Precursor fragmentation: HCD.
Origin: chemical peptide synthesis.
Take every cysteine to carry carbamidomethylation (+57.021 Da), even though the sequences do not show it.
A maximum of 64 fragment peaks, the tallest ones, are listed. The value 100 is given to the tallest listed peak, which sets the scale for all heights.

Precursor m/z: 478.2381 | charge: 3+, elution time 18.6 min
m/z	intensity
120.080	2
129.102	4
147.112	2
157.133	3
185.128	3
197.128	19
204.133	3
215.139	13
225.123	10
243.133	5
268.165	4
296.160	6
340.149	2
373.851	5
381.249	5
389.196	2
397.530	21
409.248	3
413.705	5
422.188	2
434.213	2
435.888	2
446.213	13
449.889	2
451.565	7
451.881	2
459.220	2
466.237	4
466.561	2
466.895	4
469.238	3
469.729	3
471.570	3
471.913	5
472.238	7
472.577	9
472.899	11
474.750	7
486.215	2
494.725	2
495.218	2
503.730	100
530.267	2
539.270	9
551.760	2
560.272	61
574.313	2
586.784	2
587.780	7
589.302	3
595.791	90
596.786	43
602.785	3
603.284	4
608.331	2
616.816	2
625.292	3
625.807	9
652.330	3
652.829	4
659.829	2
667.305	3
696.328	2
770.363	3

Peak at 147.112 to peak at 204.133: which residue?
A residue mass of 57.021, that of glycine (G), matches the observed gap of 57.021.

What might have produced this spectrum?
1) ELALDNSRSNEGK (0.99)

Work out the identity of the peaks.
* 147.11 = y1+
* 204.13 = y2+
* 389.20 = y7++
* 446.21 = y8++
* 503.73 = y9++
* 560.27 = y10++
* 373.85 = y10+++
* 595.79 = y11++
* 397.53 = y11+++
* 652.33 = y12++
* 243.13 = b2+
* 129.10 = y1-H2O+
* 494.73 = y9-H2O++
* 495.22 = y9-NH3++
* 551.76 = y10-NH3++
* 586.78 = y11-H2O++
* 225.12 = b2-H2O+
* 296.16 = b3-H2O+
* 409.25 = b4-H2O+
* 215.14 = a2+
* 472.24 = precursor-H2O+++
* 157.13 = int. LA-CO
* 185.13 = int. LA
* 652.83 = y12++ 13C